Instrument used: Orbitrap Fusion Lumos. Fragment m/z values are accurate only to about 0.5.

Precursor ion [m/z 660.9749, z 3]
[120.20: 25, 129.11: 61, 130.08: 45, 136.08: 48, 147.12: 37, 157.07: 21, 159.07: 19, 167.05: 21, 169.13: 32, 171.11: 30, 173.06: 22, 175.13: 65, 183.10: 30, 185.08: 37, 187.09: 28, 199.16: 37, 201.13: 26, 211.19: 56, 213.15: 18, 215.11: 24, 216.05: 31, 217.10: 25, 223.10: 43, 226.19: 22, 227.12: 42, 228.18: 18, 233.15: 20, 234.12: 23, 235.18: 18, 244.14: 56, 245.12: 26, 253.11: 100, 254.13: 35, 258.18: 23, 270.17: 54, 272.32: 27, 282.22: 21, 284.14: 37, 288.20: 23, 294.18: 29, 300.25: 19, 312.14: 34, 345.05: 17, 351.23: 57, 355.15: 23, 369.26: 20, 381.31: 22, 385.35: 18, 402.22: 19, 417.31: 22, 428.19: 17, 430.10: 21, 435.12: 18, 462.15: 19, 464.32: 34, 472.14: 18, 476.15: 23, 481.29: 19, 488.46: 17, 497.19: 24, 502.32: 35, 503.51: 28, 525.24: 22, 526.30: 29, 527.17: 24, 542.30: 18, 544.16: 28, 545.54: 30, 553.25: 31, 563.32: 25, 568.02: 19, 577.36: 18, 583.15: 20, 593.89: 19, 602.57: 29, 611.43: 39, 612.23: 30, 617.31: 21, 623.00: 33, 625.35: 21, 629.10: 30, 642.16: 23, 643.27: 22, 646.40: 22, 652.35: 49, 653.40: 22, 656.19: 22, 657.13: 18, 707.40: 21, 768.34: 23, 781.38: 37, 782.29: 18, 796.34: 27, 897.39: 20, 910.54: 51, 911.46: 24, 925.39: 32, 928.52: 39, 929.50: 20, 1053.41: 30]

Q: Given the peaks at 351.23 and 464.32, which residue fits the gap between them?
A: gap=113.09; residue=leucine or isoleucine (L/I); residue mass=113.08

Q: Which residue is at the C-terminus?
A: The residue is lysine (K).

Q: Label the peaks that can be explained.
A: 129.11 is y1-H2O | 351.23 is y3 | 270.17 is b2 | 652.35 is y6 | 928.52 is y8 | 147.12 is y1 | 781.38 is y7 | 464.32 is y4 | 925.39 is b7 | 553.25 is b5 | 1053.41 is b8 | 294.18 is y2 | 796.34 is b6 | 120.20 is immonium F | 768.34 is a6 | 653.40 is y6 13C | 897.39 is a7 | 929.50 is y8 13C | 782.29 is y7 13C

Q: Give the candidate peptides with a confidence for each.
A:
- IRPGEY[Phospho]EQFESTIGFK 99%

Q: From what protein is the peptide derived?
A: Band 4.1-like protein 1 (Epb41l1, Q9Z2H5), residues 338 to 353.

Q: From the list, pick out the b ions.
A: b2, b5, b6, b7 and b8.

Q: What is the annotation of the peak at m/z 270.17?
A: m/z 270.17 represents b2, namely the first 2 residues (IR), charge 1+.